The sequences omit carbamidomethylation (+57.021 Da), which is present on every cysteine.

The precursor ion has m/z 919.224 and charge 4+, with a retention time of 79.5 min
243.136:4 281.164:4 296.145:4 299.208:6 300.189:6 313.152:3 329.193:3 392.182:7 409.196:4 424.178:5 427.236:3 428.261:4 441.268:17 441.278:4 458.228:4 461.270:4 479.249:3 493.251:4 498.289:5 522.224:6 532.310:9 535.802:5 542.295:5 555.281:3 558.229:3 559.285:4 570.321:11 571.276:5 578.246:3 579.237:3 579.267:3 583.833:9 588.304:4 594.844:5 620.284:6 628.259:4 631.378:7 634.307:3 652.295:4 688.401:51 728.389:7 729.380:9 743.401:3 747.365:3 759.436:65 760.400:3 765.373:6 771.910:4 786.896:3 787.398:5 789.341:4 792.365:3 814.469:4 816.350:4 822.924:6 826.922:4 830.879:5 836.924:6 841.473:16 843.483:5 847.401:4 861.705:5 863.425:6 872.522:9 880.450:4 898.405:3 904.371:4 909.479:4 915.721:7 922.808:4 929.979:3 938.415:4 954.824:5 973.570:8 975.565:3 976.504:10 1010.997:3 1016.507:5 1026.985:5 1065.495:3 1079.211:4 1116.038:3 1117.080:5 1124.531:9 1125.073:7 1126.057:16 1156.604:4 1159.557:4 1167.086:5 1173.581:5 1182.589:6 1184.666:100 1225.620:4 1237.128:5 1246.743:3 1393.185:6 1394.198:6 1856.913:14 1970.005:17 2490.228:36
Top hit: VDLIETGLIDSDKDGVADLYDLEPNTIAGVAVNTK
Probability: 0.90
Modifications: none | Calculated monoisotopic mass: 3672.8622 Da | Intensity explained: 58% | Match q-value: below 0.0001 | Protein: OmpA-OmpF porin, OOP family (SAMN05444388_104169, A0A1M6V170) | Organism: Flavobacterium johnsoniae
Peak assignments: 243.136 is int(IE), 300.189 is a(3), 313.152 is int(PNT), 392.182 is int(DLY), 441.268 is b(4), 461.270 is y(4), 532.310 is y(5), 535.802 is y(11)-17^2+, 570.321 is b(5), 583.833 is y(12)-18^2+, 631.378 is y(6), 688.401 is y(7), 728.389 is b(7), 759.436 is y(8), 826.922 is b(16)-18^2+, 841.473 is b(8), 872.522 is y(9), 909.479 is y(17)^2+, 973.570 is y(10), 976.504 is b(19)-18^2+, 1116.038 is b(21)-17^2+, 1124.531 is b(21)^2+, 1156.604 is b(11), 1184.666 is y(12), 1393.185 is b(26)-17^2+, 1856.913 is b(18), 1970.005 is b(19), 2490.228 is b(23)

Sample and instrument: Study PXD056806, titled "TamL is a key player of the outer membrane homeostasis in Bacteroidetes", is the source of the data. Sample species: Flavobacterium johnsoniae. Recorded for this sample: medium: CYE medium. Protease used: trypsin. Data acquired on timsTOF Pro.